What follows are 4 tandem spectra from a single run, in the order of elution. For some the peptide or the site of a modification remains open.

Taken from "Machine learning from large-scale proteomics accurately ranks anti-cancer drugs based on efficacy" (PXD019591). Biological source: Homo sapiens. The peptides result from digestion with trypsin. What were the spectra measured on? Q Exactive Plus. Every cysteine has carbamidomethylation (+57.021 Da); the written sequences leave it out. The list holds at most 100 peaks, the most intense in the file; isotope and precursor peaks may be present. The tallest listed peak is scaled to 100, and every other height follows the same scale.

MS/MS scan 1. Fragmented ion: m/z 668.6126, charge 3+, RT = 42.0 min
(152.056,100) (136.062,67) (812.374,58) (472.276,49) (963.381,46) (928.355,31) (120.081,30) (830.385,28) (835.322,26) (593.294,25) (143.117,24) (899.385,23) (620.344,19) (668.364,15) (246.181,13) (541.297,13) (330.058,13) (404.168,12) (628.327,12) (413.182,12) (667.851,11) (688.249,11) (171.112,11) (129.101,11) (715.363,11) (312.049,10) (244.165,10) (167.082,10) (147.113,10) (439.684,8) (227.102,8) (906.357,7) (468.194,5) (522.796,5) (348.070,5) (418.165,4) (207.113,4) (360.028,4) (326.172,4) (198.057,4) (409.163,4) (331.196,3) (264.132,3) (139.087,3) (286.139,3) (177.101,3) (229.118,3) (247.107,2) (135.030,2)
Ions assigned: 120.081 -> immonium F, 129.101 -> y1-H2O, 147.113 -> y1, 246.181 -> y2, 286.139 -> int. GID, 326.172 -> int. PEV, 409.163 -> b8-H2O++, 418.165 -> b8++, 472.276 -> y4, 541.297 -> y5-H3PO4, 628.327 -> y6-H3PO4, 688.249 -> b7, 715.363 -> y7-H3PO4, 830.385 -> y8-H3PO4, 835.322 -> b8, 899.385 -> b10-CH4SO, 906.357 -> b9, 963.381 -> b10
Ranking: {"M[Oxidation]MHGGTGFAGIDSSS[Phospho]PEVK": "90%", "M[Oxidation]MHGGTGFAGIDSS[Phospho]SPEVK": "5%"}
The fragments leave the site open.
Protein's organism: Homo sapiens; Order not shown by the fragments: M1-G7, I11-S15, P16-E17

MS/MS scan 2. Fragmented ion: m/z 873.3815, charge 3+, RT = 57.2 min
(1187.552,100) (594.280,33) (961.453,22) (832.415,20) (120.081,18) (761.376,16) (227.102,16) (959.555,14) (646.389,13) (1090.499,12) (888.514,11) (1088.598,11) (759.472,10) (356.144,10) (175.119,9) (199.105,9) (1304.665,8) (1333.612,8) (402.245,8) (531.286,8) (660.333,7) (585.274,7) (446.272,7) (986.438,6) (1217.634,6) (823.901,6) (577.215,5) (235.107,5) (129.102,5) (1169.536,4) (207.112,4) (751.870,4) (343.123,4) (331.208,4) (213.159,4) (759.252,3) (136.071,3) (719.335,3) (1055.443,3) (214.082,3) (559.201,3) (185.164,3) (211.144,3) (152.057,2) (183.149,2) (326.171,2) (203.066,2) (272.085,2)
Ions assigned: 120.081 -> immonium F, 175.119 -> y1, 183.149 -> int. LP-CO, 203.066 -> b2, 207.112 -> int. SF-CO, 211.144 -> int. LP, 227.102 -> int. PE, 235.107 -> int. SF, 272.085 -> b3-H2O, 326.171 -> int. PEV, 331.208 -> y3, 356.144 -> int. PEE, 402.245 -> y4, 531.286 -> y5, 577.215 -> b10-H2O++, 585.274 -> y11-H2O++, 594.280 -> y11++, 660.333 -> y6, 761.376 -> y7, 832.415 -> y8, 961.453 -> y9, 1090.499 -> y10, 1169.536 -> y11-H2O, 1187.552 -> y11, 1333.612 -> b12-H3PO4
Ranking: {"DSSCKT[Phospho]PEVSFLPEEATEEAGVR": "60%", "DSS[Phospho]CKTPEVSFLPEEATEEAGVR": "25%", "DSSCKTPEVS[Phospho]FLPEEATEEAGVR": "15%"}
The fragments leave the site open.
Protein's organism: Homo sapiens

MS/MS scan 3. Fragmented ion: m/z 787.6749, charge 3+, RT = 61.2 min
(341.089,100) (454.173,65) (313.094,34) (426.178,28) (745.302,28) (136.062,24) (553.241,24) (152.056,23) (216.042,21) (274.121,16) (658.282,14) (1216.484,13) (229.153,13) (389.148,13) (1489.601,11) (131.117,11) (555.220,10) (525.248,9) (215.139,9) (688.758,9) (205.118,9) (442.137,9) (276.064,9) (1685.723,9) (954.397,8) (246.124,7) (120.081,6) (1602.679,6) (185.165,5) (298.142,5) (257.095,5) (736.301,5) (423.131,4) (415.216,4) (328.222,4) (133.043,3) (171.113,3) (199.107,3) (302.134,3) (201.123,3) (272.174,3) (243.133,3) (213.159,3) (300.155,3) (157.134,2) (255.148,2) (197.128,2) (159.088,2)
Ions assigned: 120.081 -> immonium F, 133.043 -> immonium C(cam), 205.118 -> y2, 216.042 -> immonium Y(ph), 246.124 -> a2, 274.121 -> b2, 389.148 -> b3, 423.131 -> int. CDF, 442.137 -> int. TPY[Phospho], 454.173 -> int. PY[Phospho]L, 553.241 -> int. PY[Phospho]LV, 555.220 -> int. ITPY[Phospho], 658.282 -> y5, 736.301 -> b14-H2O++, 745.302 -> b14++, 1489.601 -> b14, 1602.679 -> b15, 1685.723 -> b16-H2O
Ranking: {"LCDFGSASHVADNDITPY[Phospho]LVS": "80%", "LCDFGSASHVADNDIT[Phospho]PYLVS": "10%"}
The fragments leave the site open.
Protein's organism: Homo sapiens

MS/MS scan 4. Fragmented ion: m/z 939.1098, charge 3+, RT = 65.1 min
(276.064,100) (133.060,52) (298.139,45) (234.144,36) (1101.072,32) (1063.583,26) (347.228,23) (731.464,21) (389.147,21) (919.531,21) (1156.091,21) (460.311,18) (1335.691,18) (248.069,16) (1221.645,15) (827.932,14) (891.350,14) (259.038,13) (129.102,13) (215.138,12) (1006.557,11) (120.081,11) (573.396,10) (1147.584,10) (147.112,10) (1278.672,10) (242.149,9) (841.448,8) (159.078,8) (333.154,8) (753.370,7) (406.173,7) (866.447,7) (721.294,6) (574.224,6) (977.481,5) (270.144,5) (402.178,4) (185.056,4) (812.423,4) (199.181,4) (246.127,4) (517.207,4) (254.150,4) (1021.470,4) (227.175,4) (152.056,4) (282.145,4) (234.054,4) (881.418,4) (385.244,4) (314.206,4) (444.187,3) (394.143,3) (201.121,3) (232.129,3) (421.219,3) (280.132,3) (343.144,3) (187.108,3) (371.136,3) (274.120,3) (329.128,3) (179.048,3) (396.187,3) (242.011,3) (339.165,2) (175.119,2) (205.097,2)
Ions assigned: 120.081 -> immonium F, 129.102 -> y1-H2O, 147.112 -> y1, 199.181 -> int. LL-CO, 205.097 -> int. GF, 215.138 -> int. LT, 227.175 -> int. LL, 234.144 -> y2, 242.149 -> int. LQ, 246.127 -> int. CL-CO, 248.069 -> a2, 274.120 -> int. CL, 276.064 -> b2, 314.206 -> int. LIS, 333.154 -> int. QGF, 347.228 -> y3, 371.136 -> b3-H2O, 385.244 -> int. GTLL, 389.147 -> b3, 402.178 -> int. CLQ, 460.311 -> y4, 517.207 -> b4, 573.396 -> y5, 574.224 -> b5, 721.294 -> b6, 731.464 -> y7, 827.932 -> y18-H3PO4++, 919.531 -> y9, 1006.557 -> y10, 1063.583 -> y11, 1101.072 -> y23-H3PO4++, 1221.645 -> y13, 1278.672 -> y14, 1335.691 -> y15
Ranking: {"DCLQGFQLTHS[Phospho]LGGGTGSGMGTLLISK": "95%"}
Order not shown by the fragments: D1-C2, Q7-L12, G15-T16, G19-M20, G21-T22